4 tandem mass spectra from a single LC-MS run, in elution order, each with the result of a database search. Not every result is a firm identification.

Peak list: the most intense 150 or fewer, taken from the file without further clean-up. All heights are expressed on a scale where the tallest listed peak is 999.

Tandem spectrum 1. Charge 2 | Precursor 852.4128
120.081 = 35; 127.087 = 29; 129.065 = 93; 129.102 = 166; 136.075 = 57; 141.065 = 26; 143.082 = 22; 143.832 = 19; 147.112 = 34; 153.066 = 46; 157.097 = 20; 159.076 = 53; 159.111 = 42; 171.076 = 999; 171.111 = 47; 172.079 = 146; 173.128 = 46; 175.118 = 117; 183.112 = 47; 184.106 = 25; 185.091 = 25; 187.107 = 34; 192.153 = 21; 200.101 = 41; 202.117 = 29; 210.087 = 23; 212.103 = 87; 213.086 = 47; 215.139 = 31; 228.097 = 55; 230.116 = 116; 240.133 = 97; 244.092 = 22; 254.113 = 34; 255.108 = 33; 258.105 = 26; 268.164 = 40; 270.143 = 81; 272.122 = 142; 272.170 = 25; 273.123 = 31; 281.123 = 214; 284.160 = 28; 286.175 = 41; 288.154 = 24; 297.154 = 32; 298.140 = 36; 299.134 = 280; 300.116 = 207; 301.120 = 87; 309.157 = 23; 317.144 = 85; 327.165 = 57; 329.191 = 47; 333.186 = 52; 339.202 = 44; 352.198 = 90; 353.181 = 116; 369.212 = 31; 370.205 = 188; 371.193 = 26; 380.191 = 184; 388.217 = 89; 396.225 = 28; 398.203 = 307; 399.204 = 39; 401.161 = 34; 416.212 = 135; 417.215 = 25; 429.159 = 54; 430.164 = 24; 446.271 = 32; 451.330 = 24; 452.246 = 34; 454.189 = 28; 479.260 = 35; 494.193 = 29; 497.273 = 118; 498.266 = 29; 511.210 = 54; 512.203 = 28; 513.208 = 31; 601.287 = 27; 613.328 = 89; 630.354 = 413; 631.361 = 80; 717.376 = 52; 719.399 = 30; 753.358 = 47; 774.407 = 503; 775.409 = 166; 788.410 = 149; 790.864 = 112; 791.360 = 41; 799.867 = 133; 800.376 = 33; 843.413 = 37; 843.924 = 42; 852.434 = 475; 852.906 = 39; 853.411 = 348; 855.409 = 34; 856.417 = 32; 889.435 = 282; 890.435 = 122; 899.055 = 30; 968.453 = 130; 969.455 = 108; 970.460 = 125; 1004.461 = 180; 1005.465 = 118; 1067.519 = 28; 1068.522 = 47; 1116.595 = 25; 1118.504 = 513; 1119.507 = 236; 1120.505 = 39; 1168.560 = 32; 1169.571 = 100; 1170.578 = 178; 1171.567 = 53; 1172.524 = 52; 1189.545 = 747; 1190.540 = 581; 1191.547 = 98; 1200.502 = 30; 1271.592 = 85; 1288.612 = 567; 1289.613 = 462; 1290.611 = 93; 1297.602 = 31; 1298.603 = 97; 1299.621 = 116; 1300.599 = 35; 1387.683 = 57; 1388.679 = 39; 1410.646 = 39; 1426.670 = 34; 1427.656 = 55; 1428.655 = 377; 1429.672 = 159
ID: unidentified

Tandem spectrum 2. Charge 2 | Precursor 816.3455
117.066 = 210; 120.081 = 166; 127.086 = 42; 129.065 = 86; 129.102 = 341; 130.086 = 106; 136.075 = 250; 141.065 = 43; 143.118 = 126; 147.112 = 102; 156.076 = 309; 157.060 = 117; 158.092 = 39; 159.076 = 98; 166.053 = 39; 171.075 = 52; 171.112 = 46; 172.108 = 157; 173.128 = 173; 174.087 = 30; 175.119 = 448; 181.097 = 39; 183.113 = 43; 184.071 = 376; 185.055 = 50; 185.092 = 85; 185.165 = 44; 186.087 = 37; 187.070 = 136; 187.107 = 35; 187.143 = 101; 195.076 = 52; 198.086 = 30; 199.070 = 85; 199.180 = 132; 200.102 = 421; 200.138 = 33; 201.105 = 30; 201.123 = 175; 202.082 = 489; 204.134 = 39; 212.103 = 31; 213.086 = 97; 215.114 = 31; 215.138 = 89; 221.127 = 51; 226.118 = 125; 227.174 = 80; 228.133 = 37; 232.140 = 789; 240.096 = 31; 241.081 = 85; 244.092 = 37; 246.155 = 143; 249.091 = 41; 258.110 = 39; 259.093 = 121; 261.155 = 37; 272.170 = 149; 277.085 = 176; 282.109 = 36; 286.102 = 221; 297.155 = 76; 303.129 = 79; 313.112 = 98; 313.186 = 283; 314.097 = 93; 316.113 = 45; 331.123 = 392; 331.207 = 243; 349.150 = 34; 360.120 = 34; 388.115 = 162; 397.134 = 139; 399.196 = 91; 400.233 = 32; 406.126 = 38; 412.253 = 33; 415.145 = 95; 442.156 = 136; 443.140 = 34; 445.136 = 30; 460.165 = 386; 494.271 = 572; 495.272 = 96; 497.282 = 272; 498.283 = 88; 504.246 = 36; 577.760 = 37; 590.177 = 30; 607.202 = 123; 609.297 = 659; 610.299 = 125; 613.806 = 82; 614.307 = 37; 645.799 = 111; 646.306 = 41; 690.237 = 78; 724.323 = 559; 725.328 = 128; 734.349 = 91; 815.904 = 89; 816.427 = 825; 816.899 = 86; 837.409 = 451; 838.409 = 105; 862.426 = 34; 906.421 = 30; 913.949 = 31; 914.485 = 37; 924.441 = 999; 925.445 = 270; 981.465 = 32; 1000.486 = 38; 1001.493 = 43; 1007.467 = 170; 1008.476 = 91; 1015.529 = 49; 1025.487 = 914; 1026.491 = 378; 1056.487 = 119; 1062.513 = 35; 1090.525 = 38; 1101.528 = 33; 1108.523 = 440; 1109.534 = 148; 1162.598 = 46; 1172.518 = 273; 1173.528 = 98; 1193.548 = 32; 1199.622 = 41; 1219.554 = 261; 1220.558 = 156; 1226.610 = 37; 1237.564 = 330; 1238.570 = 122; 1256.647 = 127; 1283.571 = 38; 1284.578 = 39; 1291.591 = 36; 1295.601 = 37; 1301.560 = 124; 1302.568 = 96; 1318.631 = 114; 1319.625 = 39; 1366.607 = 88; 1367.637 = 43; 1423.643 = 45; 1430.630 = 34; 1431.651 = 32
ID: (cam)-SGEEM(ox)TSLDDYVGR, 75%; else none of these, 25%
Labelled peaks: 175.119 -> y1 +R; 232.140 -> y2 +G; 331.207 -> y3 +V; 494.271 -> y4 +Y; 609.297 -> y5 +D; 724.323 -> y6 +D; 837.409 -> y7 +L; 924.441 -> y8 +S; 1025.487 -> y9 +T; 1172.518 -> y10 +M(ox); 1301.560 -> y11 +E; 202.082 -> b2 +(cam)-SG; 331.123 -> b3 +E; 460.165 -> b4 +E; 607.202 -> b5 +M(ox); 158.092 -> y1-NH3; 215.114 -> y2-NH3; 906.421 -> y8-H2O; 1007.467 -> y9-H2O; 504.246 -> y9-H2O++; 1108.523 -> y10-CH4SO; 577.760 -> y10-H2O++; 1237.564 -> y11-CH4SO; 1366.607 -> y12-CH4SO; 184.071 -> b2-H2O; 313.112 -> b3-H2O; 442.156 -> b4-H2O; 690.237 -> b6-H2O; 117.066 -> a1; 174.087 -> a2; 303.129 -> a3; 159.076 -> int GE-CO; 173.128 -> int SL-CO; 183.113 -> int SL-H2O; 187.070 -> int GE; 201.123 -> int SL; 241.081 -> int EE-H2O; 249.091 -> int M(ox)T; 259.093 -> int EE; 277.085 -> int EM(ox); 316.113 -> int GEE; 388.115 -> int EEM(ox)-H2O; 406.126 -> int EEM(ox); 136.075 -> Y immonium; 495.272 -> y4 M+1; 610.299 -> y5 M+1; 725.328 -> y6 M+1; 838.409 -> y7 M+1; 925.445 -> y8 M+1; 1008.476 -> y9-H2O M+1; 1026.491 -> y9 M+1; 1109.534 -> y10-CH4SO M+1; 1173.528 -> y10 M+1; 1238.570 -> y11-CH4SO M+1; 1302.568 -> y11 M+1

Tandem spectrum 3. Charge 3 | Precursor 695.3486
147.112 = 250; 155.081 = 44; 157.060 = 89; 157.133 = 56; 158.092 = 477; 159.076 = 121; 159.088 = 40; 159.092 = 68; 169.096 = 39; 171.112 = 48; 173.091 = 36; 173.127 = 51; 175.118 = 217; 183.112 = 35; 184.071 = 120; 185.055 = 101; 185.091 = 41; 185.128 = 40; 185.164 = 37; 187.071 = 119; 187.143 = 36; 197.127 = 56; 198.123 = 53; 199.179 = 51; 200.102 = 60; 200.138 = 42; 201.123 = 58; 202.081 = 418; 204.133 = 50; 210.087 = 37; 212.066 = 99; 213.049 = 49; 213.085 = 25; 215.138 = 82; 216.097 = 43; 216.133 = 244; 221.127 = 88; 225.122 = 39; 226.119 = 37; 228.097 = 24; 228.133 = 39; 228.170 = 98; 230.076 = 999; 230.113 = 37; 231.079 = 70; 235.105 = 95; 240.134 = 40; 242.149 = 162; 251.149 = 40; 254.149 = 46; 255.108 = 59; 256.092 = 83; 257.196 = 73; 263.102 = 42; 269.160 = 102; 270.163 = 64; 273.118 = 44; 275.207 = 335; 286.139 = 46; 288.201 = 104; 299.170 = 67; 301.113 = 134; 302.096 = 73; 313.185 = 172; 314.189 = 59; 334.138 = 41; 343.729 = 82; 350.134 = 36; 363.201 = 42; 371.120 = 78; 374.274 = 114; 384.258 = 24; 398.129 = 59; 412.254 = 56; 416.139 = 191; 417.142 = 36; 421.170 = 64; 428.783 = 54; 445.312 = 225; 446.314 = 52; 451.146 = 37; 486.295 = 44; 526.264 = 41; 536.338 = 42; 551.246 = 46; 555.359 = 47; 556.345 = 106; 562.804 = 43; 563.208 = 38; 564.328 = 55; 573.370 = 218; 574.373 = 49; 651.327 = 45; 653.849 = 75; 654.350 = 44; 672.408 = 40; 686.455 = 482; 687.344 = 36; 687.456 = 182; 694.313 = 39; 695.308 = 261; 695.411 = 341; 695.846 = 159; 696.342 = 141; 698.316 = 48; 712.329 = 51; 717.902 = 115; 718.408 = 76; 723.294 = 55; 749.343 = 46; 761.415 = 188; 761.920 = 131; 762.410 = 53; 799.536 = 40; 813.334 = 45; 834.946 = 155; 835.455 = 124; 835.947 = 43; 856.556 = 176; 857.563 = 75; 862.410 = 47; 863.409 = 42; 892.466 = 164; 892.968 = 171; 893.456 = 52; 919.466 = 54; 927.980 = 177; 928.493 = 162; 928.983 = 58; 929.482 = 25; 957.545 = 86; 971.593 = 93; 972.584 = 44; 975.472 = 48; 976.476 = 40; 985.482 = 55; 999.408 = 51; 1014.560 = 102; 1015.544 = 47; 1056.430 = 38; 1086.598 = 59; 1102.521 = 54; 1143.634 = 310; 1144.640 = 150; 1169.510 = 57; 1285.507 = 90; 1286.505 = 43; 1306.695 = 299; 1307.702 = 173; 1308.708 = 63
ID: (cam)-GDADFSKYGDDGILQAVKK, 70%; else GD(cam)ADFSKYGDDGILQAVKK, 15%
The peaks do not settle the modification site.
Organism: Phaeodactylum tricornutum
Labelled peaks (top candidate): 147.112 -> y1 +K; 275.207 -> y2 +K; 374.274 -> y3 +V; 445.312 -> y4 +A; 573.370 -> y5 +Q; 686.455 -> y6 +L; 343.729 -> y6++; 799.536 -> y7 +I; 856.556 -> y8 +G; 428.783 -> y8++; 971.593 -> y9 +D; 486.295 -> y9++; 1086.598 -> y10 +D; 1143.634 -> y11 +G; 1306.695 -> y12 +Y; 653.849 -> y12++; 717.902 -> y13++ +K; 761.415 -> y14++ +S; 834.946 -> y15++ +F; 892.466 -> y16++ +D; 927.980 -> y17++ +A; 985.482 -> y18++ +D; 230.076 -> b2 +(cam)-GD; 301.113 -> b3 +A; 416.139 -> b4 +D; 563.208 -> b5 +F; 1285.507 -> b12; 257.196 -> y2-H2O; 556.345 -> y5-NH3; 919.466 -> y17-NH3++; 212.066 -> b2-H2O; 398.129 -> b4-H2O; 202.081 -> a2; 273.118 -> a3; 159.076 -> int DA-CO; 171.112 -> int GI; 187.071 -> int DA; 198.123 -> int SK-H2O; 200.102 -> int QA; 216.133 -> int SK; 228.170 -> int VK; 235.105 -> int FS; 242.149 -> int LQ; 263.102 -> int DF; 286.139 -> int DGI; 299.170 -> int QAV; 302.096 -> int DAD; 313.185 -> int LQA; 334.138 -> int ADF; 350.134 -> int DFS; 363.201 -> int FSK; 412.254 -> int GILQ; 421.170 -> int ADFS; 451.146 -> int YGDD; 526.264 -> int FSKY; 231.079 -> b2 M+1; 314.189 -> int LQA M+1; 417.142 -> b4 M+1; 446.314 -> y4 M+1; 574.373 -> y5 M+1; 654.350 -> y12++ M+1; 687.456 -> y6 M+1; 718.408 -> y13++ M+1; 761.920 -> y14++ M+1; 835.455 -> y15++ M+1; 857.563 -> y8 M+1; 892.968 -> y16++ M+1; 1144.640 -> y11 M+1; 1286.505 -> b12 M+1; 1307.702 -> y12 M+1; 1308.708 -> y12 M+2

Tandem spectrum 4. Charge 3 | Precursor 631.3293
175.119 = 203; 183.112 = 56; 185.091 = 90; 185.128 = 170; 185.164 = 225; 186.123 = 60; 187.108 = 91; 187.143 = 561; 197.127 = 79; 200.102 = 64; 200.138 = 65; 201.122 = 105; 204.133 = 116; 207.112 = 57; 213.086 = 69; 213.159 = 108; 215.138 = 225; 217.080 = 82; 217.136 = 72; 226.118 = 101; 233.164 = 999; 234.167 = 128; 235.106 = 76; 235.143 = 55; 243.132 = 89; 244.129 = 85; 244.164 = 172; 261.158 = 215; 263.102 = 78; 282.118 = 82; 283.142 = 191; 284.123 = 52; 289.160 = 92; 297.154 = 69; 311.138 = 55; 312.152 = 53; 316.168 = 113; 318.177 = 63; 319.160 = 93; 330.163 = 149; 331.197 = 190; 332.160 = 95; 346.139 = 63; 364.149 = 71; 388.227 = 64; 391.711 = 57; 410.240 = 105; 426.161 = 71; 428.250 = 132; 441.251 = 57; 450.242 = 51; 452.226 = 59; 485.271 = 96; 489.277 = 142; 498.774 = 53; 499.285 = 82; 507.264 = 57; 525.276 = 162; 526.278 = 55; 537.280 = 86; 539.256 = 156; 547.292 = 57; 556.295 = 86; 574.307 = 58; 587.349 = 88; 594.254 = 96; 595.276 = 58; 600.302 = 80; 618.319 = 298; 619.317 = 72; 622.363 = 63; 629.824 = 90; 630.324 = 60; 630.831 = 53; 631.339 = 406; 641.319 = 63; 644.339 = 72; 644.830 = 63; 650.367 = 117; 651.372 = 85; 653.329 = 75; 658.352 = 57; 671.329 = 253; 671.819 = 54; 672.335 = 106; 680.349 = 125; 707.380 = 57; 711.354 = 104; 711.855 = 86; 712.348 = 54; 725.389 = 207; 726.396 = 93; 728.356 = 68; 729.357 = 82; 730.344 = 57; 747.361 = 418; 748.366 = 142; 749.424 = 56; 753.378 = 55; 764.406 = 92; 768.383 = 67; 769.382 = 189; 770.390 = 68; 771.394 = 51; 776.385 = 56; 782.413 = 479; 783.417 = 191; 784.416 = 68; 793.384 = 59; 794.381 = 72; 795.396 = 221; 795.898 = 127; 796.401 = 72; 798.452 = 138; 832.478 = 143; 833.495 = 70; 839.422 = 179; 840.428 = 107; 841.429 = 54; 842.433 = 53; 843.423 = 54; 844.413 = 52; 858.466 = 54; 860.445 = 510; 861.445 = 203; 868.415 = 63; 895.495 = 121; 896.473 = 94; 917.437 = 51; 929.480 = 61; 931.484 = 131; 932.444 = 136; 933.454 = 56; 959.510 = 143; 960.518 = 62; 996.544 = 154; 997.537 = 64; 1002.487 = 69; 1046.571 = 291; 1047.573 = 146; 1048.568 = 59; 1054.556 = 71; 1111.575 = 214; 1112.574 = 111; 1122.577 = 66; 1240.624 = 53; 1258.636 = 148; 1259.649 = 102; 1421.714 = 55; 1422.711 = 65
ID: VIQGGDAQYVLEETVNR via the M+1 peak, 90%
Chemical formula: C81H131N23O29; Calculated monoisotopic mass: 1889.9483 Da; Organism: Phaeodactylum tricornutum
Labelled peaks: 175.119 -> y1 +R; 289.160 -> y2 +N; 388.227 -> y3 +V; 489.277 -> y4 +T; 618.319 -> y5 +E; 747.361 -> y6 +E; 860.445 -> y7 +L; 959.510 -> y8 +V; 1122.577 -> y9 +Y; 213.159 -> b2 +VI; 641.319 -> b7; 769.382 -> b8 +Q; 932.444 -> b9 +Y; 600.302 -> y5-H2O; 729.357 -> y6-H2O; 843.423 -> y7-NH3; 185.164 -> a2; 312.152 -> int ETV-H2O; 330.163 -> int ETV; 619.317 -> y5 M+1; 748.366 -> y6 M+1; 770.390 -> b8 M+1; 771.394 -> b8 M+2; 861.445 -> y7 M+1; 933.454 -> b9 M+1; 960.518 -> y8 M+1

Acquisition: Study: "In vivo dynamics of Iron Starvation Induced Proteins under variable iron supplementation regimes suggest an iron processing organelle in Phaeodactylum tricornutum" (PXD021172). This sample is of Phaeodactylum tricornutum origin. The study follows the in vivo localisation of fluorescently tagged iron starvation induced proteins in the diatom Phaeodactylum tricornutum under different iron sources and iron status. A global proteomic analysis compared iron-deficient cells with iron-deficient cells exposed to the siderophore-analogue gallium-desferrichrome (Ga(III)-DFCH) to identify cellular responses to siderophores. The sample: material: cells. Protease used: trypsin. Instrument: Q Exactive Plus.